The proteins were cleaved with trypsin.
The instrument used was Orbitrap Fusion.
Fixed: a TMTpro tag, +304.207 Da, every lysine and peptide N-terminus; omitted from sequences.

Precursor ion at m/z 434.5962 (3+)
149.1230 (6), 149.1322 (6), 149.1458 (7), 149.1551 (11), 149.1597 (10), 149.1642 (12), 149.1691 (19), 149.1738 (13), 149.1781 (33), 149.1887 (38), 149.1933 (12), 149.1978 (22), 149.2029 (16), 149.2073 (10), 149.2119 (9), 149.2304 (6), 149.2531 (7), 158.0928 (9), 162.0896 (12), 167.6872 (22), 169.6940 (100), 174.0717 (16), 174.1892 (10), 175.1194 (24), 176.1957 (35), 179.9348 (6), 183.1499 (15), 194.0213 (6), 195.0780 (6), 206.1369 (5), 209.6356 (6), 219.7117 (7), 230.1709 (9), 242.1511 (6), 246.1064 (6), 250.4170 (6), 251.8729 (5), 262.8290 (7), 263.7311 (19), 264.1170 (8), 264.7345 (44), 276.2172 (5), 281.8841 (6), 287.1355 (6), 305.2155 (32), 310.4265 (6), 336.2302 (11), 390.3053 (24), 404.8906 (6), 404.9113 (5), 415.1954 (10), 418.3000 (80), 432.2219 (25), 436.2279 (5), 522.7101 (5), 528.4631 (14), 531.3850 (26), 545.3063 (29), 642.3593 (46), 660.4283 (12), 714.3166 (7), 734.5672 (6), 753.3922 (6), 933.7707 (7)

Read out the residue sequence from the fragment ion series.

With m/z 434.5962 and charge 3+, the precursor has a neutral mass of 1300.767 Da.

y ions read from the C-terminal end; the starting point is water plus a proton (19.018):
y1 175.1194: +156.1016 = R
y3 432.2219: +257.1025 = a gap consistent with A + W, or E + Q
y4 545.3063: +113.0844 = L/I
y5 642.3593: +97.0530 = P
Step from the last y ion to MH+: 659.41 = a gap that this step does not resolve

Stepping through the b ions from the N-terminus, beginning from a proton (1.007):
b1 418.3000: +417.2927 = L/I with the terminal +304.21
b2 531.3850: +113.0850 = L/I
b3 660.4283: +129.0433 = E

Putting the steps together: LLEPL(257.1025 Da)R. This is not a full sequence. Leu and Ile weigh the same, so both are written L.

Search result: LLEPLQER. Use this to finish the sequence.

QE weighs 257.101, for the gap of 257.1025.
Total: 1300.768 Da calculated, 1300.767 Da from the precursor.

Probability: 0.99
Fragment assignments: 158.09 = y1-NH3, 175.12 = y1, 287.14 = y2-NH3, 305.22 = whole tag, 390.31 = a1, 415.20 = y3-NH3, 418.30 = b1, 432.22 = y3, 531.39 = b2, 545.31 = y4, 642.36 = y5, 660.43 = b3, 753.39 = y6-H2O